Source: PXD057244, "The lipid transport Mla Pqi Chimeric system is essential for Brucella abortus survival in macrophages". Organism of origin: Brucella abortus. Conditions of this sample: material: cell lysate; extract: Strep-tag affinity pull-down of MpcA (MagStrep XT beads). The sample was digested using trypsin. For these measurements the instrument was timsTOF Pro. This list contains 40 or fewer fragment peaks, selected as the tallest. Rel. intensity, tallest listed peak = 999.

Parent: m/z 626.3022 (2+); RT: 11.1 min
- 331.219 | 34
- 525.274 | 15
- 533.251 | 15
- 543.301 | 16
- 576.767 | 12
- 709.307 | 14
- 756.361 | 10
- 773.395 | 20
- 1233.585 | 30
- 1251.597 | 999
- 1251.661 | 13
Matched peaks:
y2 +RR	331.219
y4 +PD	543.301
y6 +TE	773.395
y8²⁺ +YE	533.251
y9²⁺ +S	576.767
b6	709.307
y6-NH3	756.361
prec	1251.597
Ranking:
#1 VSYETEPDRR (prob. 0.90)
Mods: none
Chemical formula: C52H82N16O20
Theoretical neutral mass: 1250.5891 Da
Precursor mass error: +0.6 ppm
Neutral mass: 1250.590 Da
Stretches of unproven order: Y3-E4, T5-E6, P7-D8